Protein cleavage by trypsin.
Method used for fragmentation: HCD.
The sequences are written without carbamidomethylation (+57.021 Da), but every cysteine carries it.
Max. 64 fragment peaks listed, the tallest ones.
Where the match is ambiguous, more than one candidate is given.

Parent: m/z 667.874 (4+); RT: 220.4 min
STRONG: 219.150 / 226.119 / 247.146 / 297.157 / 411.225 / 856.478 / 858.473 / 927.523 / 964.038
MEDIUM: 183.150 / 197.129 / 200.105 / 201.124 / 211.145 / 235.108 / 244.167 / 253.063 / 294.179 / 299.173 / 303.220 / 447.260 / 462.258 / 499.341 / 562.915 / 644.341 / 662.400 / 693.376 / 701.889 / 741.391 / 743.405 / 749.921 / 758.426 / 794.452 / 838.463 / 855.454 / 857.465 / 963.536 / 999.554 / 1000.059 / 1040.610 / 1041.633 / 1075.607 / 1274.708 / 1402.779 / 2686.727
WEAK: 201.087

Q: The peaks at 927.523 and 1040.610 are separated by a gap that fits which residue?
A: Measured gap 113.087 versus residue mass 113.084: a match to leucine or isoleucine (L/I).

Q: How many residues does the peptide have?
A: Number of residues: 24.

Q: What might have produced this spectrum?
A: VFVTPQAPLEAIQAYLAGHYRVPK
Confidence in the match: confident

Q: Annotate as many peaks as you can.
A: 183.150 int PL-CO | 197.129 int VP | 200.105 int QA | 201.087 int EA | 201.124 int VT | 211.145 int PL | 219.150 a2 | 226.119 int PQ | 235.108 int AY | 244.167 y2 | 247.146 b2 | 297.157 int PQA | 411.225 int APLE | 447.260 b4 | 499.341 y4 | 662.400 y5 | 693.376 y12-NH3++ | 701.889 y12++ | 743.405 b7 | 749.921 y13-NH3++ | 758.426 y13++ | 856.478 y7 | 858.473 y15++ | 927.523 y8 | 963.536 y17++ | 1040.610 y9 | 1274.708 y11 | 1402.779 y12

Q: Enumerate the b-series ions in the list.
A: b2, b4 and b7.